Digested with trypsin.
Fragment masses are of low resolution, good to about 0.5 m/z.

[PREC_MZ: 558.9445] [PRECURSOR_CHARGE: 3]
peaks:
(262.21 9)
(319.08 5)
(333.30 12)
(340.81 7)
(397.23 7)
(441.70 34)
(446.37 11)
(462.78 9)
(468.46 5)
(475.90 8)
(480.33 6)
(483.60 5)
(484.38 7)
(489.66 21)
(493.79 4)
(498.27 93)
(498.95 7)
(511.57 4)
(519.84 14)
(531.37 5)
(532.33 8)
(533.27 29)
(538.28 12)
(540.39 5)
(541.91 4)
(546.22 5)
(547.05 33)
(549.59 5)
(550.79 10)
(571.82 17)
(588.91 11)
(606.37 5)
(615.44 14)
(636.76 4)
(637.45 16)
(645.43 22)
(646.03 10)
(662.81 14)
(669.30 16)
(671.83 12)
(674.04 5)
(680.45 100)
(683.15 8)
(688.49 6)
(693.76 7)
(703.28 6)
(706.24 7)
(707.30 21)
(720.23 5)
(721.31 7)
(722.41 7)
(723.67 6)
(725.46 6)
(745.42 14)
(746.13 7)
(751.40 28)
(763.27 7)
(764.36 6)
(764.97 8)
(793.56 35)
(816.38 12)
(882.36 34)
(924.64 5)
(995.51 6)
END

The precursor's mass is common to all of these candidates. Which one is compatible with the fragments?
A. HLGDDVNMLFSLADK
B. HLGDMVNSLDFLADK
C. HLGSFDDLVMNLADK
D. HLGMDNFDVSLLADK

A fits best. For the b and y ions, the match counts are 24 for A, 10 for B, 8 for C and 9 for D.

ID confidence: confident, 99%
Fragment assignments: y2 at 262.21, y3 at 333.30, y6++ at 340.81, y7++ at 397.23, b8++ at 441.70, y4 at 446.37, y8++ at 462.78, b9++ at 498.27, y9++ at 519.84, y5 at 533.27, b5 at 538.28, b10++ at 571.82, b11++ at 615.44, b6 at 637.45, b12++ at 671.83, y6 at 680.45, b13++ at 707.30, b7 at 751.40, b14++ at 764.97, y7 at 793.56, b8 at 882.36, y8 at 924.64, b9 at 995.51